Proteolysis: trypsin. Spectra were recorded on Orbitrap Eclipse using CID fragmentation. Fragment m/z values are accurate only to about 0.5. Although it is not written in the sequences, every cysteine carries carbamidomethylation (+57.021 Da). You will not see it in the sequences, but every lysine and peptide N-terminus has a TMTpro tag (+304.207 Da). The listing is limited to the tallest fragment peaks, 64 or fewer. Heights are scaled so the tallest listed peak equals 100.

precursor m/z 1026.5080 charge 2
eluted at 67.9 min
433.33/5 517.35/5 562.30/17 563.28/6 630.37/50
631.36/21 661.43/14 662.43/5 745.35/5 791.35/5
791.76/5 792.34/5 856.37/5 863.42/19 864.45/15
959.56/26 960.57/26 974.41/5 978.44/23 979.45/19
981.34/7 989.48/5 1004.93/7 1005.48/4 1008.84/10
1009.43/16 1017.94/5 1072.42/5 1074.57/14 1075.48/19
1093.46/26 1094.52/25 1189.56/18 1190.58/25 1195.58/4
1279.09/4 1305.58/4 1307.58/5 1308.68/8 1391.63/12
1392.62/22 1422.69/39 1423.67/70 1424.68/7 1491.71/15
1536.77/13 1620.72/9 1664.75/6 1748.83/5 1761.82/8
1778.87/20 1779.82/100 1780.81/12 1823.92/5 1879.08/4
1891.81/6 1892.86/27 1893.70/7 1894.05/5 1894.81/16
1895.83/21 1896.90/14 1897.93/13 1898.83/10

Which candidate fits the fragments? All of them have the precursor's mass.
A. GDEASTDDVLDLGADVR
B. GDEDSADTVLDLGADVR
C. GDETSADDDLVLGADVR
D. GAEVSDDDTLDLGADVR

Result: D, GAEVSDDDTLDLGADVR.

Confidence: 0.99
Ion assignments: b2 = 433.33, y5 = 517.35, b3 = 562.30, b3 isotope = 563.28, y6 = 630.37, y6 isotope = 631.36, b4 = 661.43, b4 isotope = 662.43, y7 = 745.35, b6 = 863.42, y9 = 959.56, b7 = 978.44, y10 = 1074.57, b8-H2O = 1075.48, b8 = 1093.46, y11 = 1189.56, b10 = 1307.58, y13 = 1391.63, b11 = 1422.69, b15 = 1778.87